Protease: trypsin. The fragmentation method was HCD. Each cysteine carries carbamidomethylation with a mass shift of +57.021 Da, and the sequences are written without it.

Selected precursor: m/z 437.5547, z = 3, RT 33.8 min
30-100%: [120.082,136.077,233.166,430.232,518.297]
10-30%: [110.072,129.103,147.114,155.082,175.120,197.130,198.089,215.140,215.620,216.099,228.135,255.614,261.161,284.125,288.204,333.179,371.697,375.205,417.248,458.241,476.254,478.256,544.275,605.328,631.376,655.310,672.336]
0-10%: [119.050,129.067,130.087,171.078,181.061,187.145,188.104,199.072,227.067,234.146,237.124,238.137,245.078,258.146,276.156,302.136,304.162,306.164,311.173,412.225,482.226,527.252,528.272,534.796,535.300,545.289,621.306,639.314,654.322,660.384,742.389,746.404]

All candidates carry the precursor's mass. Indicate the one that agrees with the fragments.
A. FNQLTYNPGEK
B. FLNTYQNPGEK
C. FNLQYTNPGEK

Answer: B
Matched b and y fragment ions: 6 for A, 11 for B and 7 for C.

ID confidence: 0.99
Peak assignments:
ion	m/z
immonium F	120.082
y(1)-H2O	129.103
y(1)-NH3	130.087
immonium Y	136.077
y(1)	147.114
internal-PG	155.082
internal-NT-CO	188.104
internal-NT-H2O	198.089
y(4)++	215.620
internal-NT	216.099
internal-LN	228.135
a(2)	233.166
y(2)-H2O	258.146
b(2)	261.161
y(2)	276.156
internal-PGE	284.125
y(3)	333.179
b(3)	375.205
y(4)-H2O	412.225
y(4)	430.232
b(4)-H2O	458.241
b(4)	476.254
y(5)-NH3	527.252
y(5)	544.275
b(5)-H2O	621.306
b(5)	639.314
y(6)-H2O	654.322
y(6)-NH3	655.310
y(6)	672.336